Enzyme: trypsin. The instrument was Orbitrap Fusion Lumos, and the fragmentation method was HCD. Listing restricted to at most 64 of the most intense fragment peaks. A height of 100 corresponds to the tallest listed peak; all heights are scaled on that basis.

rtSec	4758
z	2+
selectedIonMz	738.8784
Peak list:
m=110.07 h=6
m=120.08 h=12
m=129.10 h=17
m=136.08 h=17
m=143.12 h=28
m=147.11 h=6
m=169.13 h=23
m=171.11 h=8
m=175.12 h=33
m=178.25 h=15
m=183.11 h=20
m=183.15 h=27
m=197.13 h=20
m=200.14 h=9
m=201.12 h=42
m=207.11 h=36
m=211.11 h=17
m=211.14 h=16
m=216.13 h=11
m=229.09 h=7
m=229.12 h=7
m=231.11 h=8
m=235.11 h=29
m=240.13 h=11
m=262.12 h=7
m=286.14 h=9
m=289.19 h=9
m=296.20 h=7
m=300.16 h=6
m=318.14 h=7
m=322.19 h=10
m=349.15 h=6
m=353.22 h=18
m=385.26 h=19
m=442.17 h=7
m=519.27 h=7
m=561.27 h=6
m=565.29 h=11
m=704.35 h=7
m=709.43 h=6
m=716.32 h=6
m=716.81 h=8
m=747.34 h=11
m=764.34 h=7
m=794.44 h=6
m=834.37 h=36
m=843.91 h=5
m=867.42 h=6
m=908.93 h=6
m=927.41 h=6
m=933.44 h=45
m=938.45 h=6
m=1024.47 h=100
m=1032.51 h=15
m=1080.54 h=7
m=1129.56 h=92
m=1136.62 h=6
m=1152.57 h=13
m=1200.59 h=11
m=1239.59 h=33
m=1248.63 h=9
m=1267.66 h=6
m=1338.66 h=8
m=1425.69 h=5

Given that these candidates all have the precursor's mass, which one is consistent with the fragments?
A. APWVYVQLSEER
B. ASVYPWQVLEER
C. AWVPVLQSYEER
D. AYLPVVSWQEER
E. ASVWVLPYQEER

D: AYLPVVSWQEER.

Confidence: near certain
Fragment matches:
  136.08 imm Y
  175.12 y1
  207.11 a2
  235.11 b2
  296.20 internal-PVV
  561.27 y4
  565.29 y9++
  747.34 y5
  834.37 y6
  933.44 y7
  1032.51 y8
  1129.56 y9
Looks chimeric with: EVGIEFNSVSKPYNMTGWR (3+, m/z 738.69): b2 229.12, b3 286.14, y7 927.41, y8 1024.47, y9 1152.57, y10 1239.59, y11 1338.66, y12 1425.69